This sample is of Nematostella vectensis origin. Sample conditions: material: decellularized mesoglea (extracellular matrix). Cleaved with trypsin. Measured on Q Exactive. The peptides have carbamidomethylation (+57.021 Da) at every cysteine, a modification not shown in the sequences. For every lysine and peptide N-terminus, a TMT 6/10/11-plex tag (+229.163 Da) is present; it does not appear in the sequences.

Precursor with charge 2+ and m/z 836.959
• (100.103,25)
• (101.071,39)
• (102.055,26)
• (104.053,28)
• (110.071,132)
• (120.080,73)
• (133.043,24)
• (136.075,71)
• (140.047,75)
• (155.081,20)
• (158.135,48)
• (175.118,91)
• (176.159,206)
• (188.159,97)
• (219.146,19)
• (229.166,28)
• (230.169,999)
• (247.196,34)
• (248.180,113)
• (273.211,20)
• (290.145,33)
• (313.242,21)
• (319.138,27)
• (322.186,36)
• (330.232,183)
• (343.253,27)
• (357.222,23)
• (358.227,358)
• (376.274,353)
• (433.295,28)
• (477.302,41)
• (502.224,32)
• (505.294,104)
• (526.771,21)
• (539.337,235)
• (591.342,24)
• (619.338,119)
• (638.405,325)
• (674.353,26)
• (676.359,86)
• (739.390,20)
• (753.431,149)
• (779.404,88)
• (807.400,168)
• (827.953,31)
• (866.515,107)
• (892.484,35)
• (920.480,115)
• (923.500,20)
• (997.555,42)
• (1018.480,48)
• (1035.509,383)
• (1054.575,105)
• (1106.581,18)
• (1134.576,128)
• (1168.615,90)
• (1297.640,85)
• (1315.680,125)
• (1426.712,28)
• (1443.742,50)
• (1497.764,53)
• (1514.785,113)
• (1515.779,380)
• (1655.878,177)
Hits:
* QFNGMIDVYK (very high)
Modified residues: only the fixed ones; Bonds covered: 9 of 9; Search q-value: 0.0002; Measured neutral mass: 1671.903 Da; Order not shown by the fragments: none
Explained peaks:
• (100.103,25) [unknown]
• (101.071,39) [immonium Q]
• (102.055,26) [unknown]
• (104.053,28) [immonium M]
• (110.071,132) [unknown]
• (120.080,73) [immonium F]
• (133.043,24) [unknown]
• (136.075,71) [immonium Y]
• (140.047,75) [unknown]
• (155.081,20) [unknown]
• (158.135,48) [unknown]
• (175.118,91) [unknown]
• (176.159,206) [unknown]
• (188.159,97) [unknown]
• (219.146,19) [unknown]
• (229.166,28) [unknown]
• (230.169,999) [whole tag]
• (247.196,34) [unknown]
• (248.180,113) [unknown]
• (273.211,20) [unknown]
• (290.145,33) [unknown]
• (313.242,21) [unknown]
• (319.138,27) [FNG internal]
• (322.186,36) [unknown]
• (330.232,183) [a1+]
• (343.253,27) [unknown]
• (357.222,23) [unknown]
• (358.227,358) [b1+]
• (376.274,353) [y1+]
• (433.295,28) [unknown]
• (477.302,41) [a2+]
• (502.224,32) [unknown]
• (505.294,104) [b2+]
• (526.771,21) [unknown]
• (539.337,235) [y2+]
• (591.342,24) [a3+]
• (619.338,119) [b3+]
• (638.405,325) [y3+]
• (674.353,26) [unknown]
• (676.359,86) [b4+]
• (739.390,20) [unknown]
• (753.431,149) [y4+]
• (779.404,88) [a5+]
• (807.400,168) [b5+]
• (827.953,31) [precursor-H2O++]
• (866.515,107) [y5+]
• (892.484,35) [a6+]
• (920.480,115) [b6+]
• (923.500,20) [unknown]
• (997.555,42) [y6+]
• (1018.480,48) [b7-NH3+]
• (1035.509,383) [b7+]
• (1054.575,105) [y7+]
• (1106.581,18) [a8+]
• (1134.576,128) [b8+]
• (1168.615,90) [y8+]
• (1297.640,85) [b9+]
• (1315.680,125) [y9+]
• (1426.712,28) [unknown]
• (1443.742,50) [unknown]
• (1497.764,53) [unknown]
• (1514.785,113) [unknown]
• (1515.779,380) [unknown]
• (1655.878,177) [unknown]